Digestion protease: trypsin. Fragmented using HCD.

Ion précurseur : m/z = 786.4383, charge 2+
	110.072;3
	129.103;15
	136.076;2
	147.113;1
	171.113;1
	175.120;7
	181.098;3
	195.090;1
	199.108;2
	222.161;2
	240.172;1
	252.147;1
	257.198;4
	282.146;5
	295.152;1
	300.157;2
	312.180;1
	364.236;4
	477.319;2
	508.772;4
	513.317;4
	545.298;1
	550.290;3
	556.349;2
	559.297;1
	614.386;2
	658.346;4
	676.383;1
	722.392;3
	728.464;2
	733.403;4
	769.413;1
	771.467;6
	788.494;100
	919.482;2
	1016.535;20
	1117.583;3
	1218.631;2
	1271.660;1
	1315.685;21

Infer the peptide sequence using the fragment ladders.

Precursor m/z 786.4383, charge 2+, neutral mass 1570.862 Da.

Starting from water plus a proton (19.018), the y series reads from the C-terminus:
y1 175.120: +156.102 = R
y? 513.317: +338.197 = an unread stretch
y? 676.383: +163.066 = Y
y? 733.403: +57.020 = G
y? 919.482: +186.079 = W
y? 1016.535: +97.053 = P
y? 1117.583: +101.048 = T
y? 1218.631: +101.048 = T
y? 1315.685: +97.054 = P
Whole peptide (MH+) minus the last y ion: 256.18 = perhaps K + K

b ions read from the N-terminal end; the starting point is a proton (1.007):
b2 257.198: +256.191 = perhaps K + K
b? 556.349: +299.151 = a gap that could be L/I + W

Result: [256.191]PTTPWGY[338.197]R, incomplete where a mass is shown.

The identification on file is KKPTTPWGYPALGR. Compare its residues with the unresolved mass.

256.191 = KK (calculated 256.190)
338.197 = PALG (calculated 338.195)
Total: 1570.862 Da calculated, 1570.862 Da from the precursor.

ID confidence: secure, 99%
Explained peaks: 175.120 -> y1; 513.317 -> y5; 676.383 -> y6; 733.403 -> y7; 919.482 -> y8; 1016.535 -> y9; 508.772 -> y9^2+; 1117.583 -> y10; 559.297 -> y10^2+; 1218.631 -> y11; 1315.685 -> y12; 658.346 -> y12^2+; 722.392 -> y13^2+; 257.198 -> b2; 556.349 -> b5; 550.290 -> y10-18^2+; 240.172 -> b2-17; 282.146 -> PTT-18 internal; 300.157 -> PTT internal; 136.076 -> Y immonium